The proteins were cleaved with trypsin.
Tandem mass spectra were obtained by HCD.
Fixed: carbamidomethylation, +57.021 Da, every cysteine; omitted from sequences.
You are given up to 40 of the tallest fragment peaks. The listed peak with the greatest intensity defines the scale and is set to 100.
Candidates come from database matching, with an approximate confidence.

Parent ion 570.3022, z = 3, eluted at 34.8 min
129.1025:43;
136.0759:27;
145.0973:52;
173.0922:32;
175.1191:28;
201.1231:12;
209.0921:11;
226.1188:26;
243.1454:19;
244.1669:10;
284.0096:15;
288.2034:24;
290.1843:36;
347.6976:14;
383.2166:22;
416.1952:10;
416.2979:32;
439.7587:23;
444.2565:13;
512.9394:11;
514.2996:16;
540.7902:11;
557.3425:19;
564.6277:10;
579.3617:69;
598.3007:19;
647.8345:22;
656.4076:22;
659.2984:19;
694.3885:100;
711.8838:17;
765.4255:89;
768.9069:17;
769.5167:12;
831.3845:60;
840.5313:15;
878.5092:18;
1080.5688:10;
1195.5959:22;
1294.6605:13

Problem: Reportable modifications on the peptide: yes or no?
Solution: Modifications to report: none.

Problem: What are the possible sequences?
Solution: TANKVDSDLADYKLR
Confidence in the match: confident

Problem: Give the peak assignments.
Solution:
136.08  immonium Y
145.10  a2
173.09  b2
175.12  y1
243.15  internal-NK
288.20  y2
290.18  y4^2
347.70  y5^2
383.22  y6^2
416.20  b8^2
416.30  y3
439.76  y7^2
512.94  y13^3
514.30  b5
540.79  y9^2
564.63  precursor-NH3^3
579.36  y4
598.30  y10^2
647.83  y11^2
694.39  y5
711.88  y12^2
765.43  y6
768.91  y13^2
831.38  b8
878.51  y7
1080.57  y9
1195.60  y10
1294.66  y11